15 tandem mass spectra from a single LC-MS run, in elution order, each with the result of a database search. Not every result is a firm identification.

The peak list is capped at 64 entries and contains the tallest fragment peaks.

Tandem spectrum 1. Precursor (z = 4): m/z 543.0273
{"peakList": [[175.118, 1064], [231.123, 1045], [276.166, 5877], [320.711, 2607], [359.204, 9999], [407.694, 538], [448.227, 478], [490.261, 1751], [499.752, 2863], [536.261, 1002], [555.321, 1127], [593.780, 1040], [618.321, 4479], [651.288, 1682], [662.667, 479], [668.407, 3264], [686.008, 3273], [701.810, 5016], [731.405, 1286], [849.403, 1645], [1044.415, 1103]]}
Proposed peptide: LADRVLVTDDNPRTEDPSR
Confidence in the match: 99%
Peak assignments:
175.118: y1
359.204: y3
536.261: y9++
593.780: y10++
651.288: y11++
701.810: y12++
686.008: y18+++
555.321: b5
668.407: b6

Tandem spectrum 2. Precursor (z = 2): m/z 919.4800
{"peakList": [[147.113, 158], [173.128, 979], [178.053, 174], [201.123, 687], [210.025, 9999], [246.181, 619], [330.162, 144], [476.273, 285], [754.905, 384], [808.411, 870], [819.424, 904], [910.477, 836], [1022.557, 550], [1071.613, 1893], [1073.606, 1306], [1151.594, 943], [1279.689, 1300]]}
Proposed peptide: TVETQKETLGFQTEVK
Confidence in the match: 99%
Peak assignments:
147.113: y1
246.181: y2
476.273: y4
808.411: y7
1022.557: y9
1151.594: y10
1279.689: y11
754.905: y13++
819.424: y14++
201.123: b2
330.162: b3
173.128: a2
910.477: p-H2O++

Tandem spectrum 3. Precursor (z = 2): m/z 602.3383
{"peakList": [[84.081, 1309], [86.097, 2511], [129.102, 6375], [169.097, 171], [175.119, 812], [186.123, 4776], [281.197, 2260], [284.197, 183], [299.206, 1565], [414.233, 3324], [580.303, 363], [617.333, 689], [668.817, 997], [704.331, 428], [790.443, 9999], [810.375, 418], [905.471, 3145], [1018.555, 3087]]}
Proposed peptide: GKLDPIYIER
Confidence in the match: 99%
Peak assignments:
175.119: y1
580.303: y4
790.443: y6
905.471: y7
1018.555: y8
186.123: b2
299.206: b3
414.233: b4
169.097: b2-NH3
281.197: b3-H2O
84.081: imm K-NH3
86.097: imm L/I

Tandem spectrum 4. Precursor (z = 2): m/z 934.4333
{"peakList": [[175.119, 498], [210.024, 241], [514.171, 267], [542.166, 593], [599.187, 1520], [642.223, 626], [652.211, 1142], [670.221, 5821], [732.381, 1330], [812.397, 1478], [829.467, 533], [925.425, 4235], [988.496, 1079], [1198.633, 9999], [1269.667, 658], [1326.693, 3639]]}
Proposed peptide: EDC[+57.0215]HGAPLGNDEIALTR
Confidence in the match: 90%
Peak assignments:
175.119: y1
988.496: y9
1198.633: y11
1269.667: y12
1326.693: y13
732.381: y14++
812.397: y15++
542.166: b4
599.187: b5
670.221: b6
652.211: b6-H2O
514.171: a4
642.223: a6
925.425: p-H2O++

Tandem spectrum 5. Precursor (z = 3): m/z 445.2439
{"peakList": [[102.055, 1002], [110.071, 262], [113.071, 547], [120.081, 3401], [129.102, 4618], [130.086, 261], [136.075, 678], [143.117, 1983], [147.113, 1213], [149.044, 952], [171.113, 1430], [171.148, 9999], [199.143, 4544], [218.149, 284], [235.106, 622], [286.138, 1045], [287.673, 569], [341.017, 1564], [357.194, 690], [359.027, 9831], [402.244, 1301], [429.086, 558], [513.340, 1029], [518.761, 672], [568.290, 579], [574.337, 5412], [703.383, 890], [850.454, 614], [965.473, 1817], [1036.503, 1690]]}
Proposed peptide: VVVADFEPMKAK
Confidence in the match: 99%
Peak assignments:
147.113: y1
218.149: y2
574.337: y5
287.673: y5++
703.383: y6
850.454: y7
965.473: y8
1036.503: y9
518.761: y9++
568.290: y10++
199.143: b2
129.102: y1-H2O
130.086: y1-NH3
171.148: a2
143.117: int(VA-CO)
171.113: int(VA)
286.138: int(VAD)
357.194: int(PMK)
102.055: imm E
120.081: imm F

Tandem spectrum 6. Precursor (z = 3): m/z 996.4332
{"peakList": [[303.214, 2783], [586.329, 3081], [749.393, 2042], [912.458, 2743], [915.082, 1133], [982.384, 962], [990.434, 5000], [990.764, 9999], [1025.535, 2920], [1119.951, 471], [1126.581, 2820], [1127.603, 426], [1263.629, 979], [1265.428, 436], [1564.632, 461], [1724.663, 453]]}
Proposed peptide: EDFEDRDDENWLC[+57.0215]HTLYYPGEKR
Confidence in the match: 90%
Peak assignments:
303.214: y2
586.329: y5
749.393: y6
912.458: y7
1025.535: y8
1126.581: y9
1263.629: y10
915.082: y21+++
1564.632: b12
1724.663: b13
1119.951: b17++
990.434: p-H2O+++
990.764: p-NH3+++

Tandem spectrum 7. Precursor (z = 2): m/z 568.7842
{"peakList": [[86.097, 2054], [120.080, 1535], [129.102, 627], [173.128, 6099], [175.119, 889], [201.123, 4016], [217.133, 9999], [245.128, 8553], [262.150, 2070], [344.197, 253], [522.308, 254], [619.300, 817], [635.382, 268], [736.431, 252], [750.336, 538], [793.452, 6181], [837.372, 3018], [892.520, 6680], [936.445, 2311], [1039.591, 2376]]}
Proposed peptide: SIVSMIEDSR
Confidence in the match: 99%
Peak assignments:
175.119: y1
262.150: y2
619.300: y5
750.336: y6
837.372: y7
936.445: y8
201.123: b2
245.128: y2-NH3
173.128: a2
86.097: imm L/I

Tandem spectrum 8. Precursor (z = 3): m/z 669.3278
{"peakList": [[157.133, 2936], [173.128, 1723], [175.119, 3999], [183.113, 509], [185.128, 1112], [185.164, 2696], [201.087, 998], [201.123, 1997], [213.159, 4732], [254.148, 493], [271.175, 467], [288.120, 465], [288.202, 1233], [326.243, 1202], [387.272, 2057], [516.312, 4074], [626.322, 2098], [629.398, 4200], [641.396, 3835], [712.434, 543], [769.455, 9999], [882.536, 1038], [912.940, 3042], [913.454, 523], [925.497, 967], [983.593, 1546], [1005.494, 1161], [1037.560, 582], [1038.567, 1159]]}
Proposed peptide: LSAEVADSDLDNM[+15.9949]LEVLR
Confidence in the match: 90%
Peak assignments:
175.119: y1
288.202: y2
387.272: y3
516.312: y4
629.398: y5
1005.494: y8
201.123: b2
271.175: y2-NH3
183.113: b2-H2O
254.148: b3-H2O
173.128: a2
288.120: int(SAE)
Likely also present: VLLVANGEEVTIGAPVVAGAK [z=3] - b2 213.159, b3 326.243, y7 641.396, y8 712.434, y9 769.455, y10 882.536, b9 925.497, y11 983.593

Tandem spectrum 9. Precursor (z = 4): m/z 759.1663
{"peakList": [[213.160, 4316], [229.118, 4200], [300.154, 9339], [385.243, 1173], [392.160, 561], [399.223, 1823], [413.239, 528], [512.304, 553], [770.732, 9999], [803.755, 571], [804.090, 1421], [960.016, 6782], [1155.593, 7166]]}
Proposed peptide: LDAIVIVPMYPHTLSGRPIVVDGNSELK
Confidence in the match: 90%
Peak assignments:
960.016: y18++
1155.593: y21++
770.732: y21+++
803.755: y22+++
229.118: b2
300.154: b3
413.239: b4
512.304: b5
385.243: a4
213.160: int(IV)
392.160: int(PMY)
399.223: int(DAIV)
804.090: y22+++ isotope

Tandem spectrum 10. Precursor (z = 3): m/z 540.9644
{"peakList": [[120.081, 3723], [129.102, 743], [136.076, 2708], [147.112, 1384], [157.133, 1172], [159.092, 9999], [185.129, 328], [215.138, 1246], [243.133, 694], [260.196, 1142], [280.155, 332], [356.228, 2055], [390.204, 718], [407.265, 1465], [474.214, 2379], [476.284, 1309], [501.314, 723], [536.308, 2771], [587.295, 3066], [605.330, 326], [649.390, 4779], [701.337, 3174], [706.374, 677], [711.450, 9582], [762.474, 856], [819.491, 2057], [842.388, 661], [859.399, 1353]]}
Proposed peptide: MRDALNTGLIEFLK
Confidence in the match: 99%
Peak assignments:
147.112: y1
260.196: y2
407.265: y3
536.308: y4
649.390: y5
762.474: y6
819.491: y7
474.214: b4
587.295: b5
701.337: b6
859.399: b8
129.102: y1-H2O
157.133: int(AL-CO)
185.129: int(AL)
215.138: int(IE-CO)
243.133: int(IE)
390.204: int(IEF)
120.081: imm F

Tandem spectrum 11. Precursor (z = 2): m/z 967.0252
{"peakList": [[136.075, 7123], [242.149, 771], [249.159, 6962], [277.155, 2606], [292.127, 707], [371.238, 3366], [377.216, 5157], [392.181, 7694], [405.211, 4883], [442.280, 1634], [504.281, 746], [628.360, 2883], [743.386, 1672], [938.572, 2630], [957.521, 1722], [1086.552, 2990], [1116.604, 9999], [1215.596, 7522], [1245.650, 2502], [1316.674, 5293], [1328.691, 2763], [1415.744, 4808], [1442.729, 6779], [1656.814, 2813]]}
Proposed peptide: IAGYIVAEPFNALAENLK
Confidence in the match: 90%
Peak assignments:
1116.604: y10
1245.650: y11
1316.674: y12
1415.744: y13
242.149: b3
405.211: b4
1656.814: b16-NH3
377.216: a4
292.127: int(AGY)
136.075: imm Y

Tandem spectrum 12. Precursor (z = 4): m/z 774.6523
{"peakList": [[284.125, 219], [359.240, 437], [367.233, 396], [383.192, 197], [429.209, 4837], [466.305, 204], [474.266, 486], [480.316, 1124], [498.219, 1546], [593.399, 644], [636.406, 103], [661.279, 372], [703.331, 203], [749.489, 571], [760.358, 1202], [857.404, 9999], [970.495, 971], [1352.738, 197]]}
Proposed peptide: LGIPVIGVVDTNSSPEGVDYIIPGNDDAIR
Confidence in the match: 90%
Peak assignments:
359.240: y3
474.266: y4
703.331: y6
760.358: y7
857.404: y8
429.209: y8++
970.495: y9
480.316: b5
593.399: b6
749.489: b8
1352.738: b14
284.125: int(PEG)
367.233: int(GIPV)
383.192: int(PEGV)
498.219: int(PEGVD)
661.279: int(PEGVDY)

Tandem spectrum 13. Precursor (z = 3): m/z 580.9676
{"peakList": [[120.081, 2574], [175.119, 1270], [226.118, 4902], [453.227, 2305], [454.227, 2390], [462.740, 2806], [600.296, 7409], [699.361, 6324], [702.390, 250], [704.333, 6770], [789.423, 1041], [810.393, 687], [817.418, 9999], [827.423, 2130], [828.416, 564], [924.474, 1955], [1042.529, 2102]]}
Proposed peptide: DGVRFELPQVFFMR
Confidence in the match: 99%
Peak assignments:
175.119: y1
453.227: y3
600.296: y4
699.361: y5
827.423: y6
924.474: y7
462.740: y7++
704.333: b6
817.418: b7
1042.529: b9
810.393: y6-NH3
454.227: y7-NH3++
789.423: a7
226.118: int(PQ)
120.081: imm F

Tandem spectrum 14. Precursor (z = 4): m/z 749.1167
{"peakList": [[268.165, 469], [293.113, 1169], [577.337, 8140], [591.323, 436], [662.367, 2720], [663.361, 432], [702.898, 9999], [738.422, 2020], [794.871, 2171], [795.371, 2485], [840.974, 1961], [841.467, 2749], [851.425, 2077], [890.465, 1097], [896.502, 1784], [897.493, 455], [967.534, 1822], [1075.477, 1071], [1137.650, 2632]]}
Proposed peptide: QLVDDMFETM[+15.9949]YEAPGIGLAATQVNVHK
Confidence in the match: 30%
Close rivals: QLVDDM[+15.9949]FETMYEAPGIGLAATQVNVHK (prob. 30%); another sequence or form (prob. 40%)
Peak assignments (first sequence):
896.502: y8
967.534: y9
1137.650: y11
702.898: y14++
738.422: y15++
268.165: int(PGI)

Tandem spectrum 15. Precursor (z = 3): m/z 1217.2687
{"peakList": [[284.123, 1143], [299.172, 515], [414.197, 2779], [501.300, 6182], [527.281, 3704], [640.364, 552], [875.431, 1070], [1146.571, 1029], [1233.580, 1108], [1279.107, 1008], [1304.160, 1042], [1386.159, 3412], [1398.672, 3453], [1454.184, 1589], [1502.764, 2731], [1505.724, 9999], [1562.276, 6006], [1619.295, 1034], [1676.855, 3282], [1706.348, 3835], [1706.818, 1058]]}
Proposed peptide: AVQDLLSQDEIDALLHGVDDGLVQTESASEPGSIK
Confidence in the match: 90%
Peak assignments:
501.300: y5
1502.764: y15
1505.724: y29++
1562.276: y30++
299.172: b3
414.197: b4
527.281: b5
640.364: b6
1398.672: b13
284.123: int(EPG)

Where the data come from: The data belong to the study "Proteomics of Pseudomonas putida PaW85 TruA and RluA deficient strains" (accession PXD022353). organism=Pseudomonas putida KT2440. Cells grown in M9 glucose + casamino acids to mid-log (OD580 ~1.0); whole-cell proteome trypsin digested; label-free LC-MS/MS on Agilent 1200 nanoLC with LTQ Orbitrap XL; MaxQuant/Perseus quantification. Recorded for this sample: strain: PaW85 (KT2440 isogenic); material: whole cells; genotype: wild type; medium: M9 glucose + casamino acids; time: mid-log phase. Cleaved with trypsin. MS used: LTQ Orbitrap XL.